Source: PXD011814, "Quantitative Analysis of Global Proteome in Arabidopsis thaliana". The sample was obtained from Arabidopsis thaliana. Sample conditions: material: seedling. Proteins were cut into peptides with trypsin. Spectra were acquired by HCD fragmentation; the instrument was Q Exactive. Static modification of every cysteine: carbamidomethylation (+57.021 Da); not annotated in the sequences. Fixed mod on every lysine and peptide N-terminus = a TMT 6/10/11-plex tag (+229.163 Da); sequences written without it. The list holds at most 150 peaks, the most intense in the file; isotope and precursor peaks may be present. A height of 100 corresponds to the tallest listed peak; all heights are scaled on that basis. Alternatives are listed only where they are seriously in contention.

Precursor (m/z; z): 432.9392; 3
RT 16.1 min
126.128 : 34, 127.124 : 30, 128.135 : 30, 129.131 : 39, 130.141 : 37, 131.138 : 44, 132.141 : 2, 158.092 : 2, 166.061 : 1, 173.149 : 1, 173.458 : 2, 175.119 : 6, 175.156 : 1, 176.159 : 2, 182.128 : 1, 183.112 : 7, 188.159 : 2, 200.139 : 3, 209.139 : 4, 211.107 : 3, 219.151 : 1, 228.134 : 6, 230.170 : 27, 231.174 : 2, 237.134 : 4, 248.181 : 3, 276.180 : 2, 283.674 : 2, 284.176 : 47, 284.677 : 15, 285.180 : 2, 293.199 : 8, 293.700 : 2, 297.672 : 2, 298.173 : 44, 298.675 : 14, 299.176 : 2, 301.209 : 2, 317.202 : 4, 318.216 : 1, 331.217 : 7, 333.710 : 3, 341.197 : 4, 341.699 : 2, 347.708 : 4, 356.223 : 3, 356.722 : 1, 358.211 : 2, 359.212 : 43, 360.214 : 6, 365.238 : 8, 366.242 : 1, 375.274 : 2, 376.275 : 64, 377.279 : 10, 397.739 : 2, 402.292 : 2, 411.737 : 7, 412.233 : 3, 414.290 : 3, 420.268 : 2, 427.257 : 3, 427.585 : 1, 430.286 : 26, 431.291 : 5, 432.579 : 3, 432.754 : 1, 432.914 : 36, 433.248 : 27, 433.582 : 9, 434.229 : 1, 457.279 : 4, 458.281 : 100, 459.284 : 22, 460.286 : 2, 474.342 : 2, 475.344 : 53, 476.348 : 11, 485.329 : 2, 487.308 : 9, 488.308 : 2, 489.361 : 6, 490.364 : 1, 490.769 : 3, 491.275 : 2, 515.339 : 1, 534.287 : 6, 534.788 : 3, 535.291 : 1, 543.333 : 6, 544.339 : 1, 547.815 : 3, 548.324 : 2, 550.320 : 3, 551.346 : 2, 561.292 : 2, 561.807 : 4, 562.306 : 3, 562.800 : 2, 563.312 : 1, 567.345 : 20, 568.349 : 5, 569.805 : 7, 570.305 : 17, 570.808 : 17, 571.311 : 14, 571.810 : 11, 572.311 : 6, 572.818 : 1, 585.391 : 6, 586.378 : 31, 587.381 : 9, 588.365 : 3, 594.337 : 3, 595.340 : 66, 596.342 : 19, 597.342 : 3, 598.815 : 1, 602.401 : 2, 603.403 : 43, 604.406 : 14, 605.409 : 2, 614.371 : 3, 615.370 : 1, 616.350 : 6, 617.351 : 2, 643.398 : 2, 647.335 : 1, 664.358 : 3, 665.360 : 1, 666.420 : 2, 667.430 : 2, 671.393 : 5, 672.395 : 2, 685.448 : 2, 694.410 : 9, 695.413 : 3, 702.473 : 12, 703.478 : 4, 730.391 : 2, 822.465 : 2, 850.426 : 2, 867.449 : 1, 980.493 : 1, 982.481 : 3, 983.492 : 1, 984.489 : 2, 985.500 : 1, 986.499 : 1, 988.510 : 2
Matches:
- EVHVQVK - 99%
Modified residues: only the fixed ones
Formula: C53[13C]8H103N13[15N]2O15
Theoretical neutral mass: 1295.7967 Da
Error: -0.7 ppm
Matched intensity: 68%
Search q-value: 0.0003
Neutral mass: 1295.796 Da
Residues whose order the peaks leave open: none
Interpreted peaks:
126.128 → reporter
127.124 → reporter
128.135 → reporter
129.131 → reporter
130.141 → reporter
131.138 → reporter
132.141 → reporter isotope
200.139 → int. VQ-CO
209.139 → int. VH-CO
228.134 → int. VQ
230.170 → whole tag
231.174 → whole tag isotope
237.134 → int. VH
298.173 → b_3++
298.675 → b_3++ isotope
299.176 → b_3++ 2nd isotope
331.217 → a_1
347.708 → b_4++
359.212 → b_1
360.214 → b_1 isotope
376.275 → y_1
377.279 → y_1 isotope
411.737 → b_5++
420.268 → y_5++
430.286 → a_2
431.291 → a_2 isotope
458.281 → b_2
459.284 → b_2 isotope
460.286 → b_2 2nd isotope
475.344 → y_2
476.348 → y_2 isotope
567.345 → a_3
568.349 → a_3 isotope
585.391 → y_3-H2O
586.378 → y_3-NH3
587.381 → y_3-NH3 isotope
595.340 → b_3
596.342 → b_3 isotope
597.342 → b_3 2nd isotope
603.403 → y_3
604.406 → y_3 isotope
605.409 → y_3 2nd isotope
685.448 → y_4-NH3
694.410 → b_4
695.413 → b_4 isotope
702.473 → y_4
703.478 → y_4 isotope
822.465 → b_5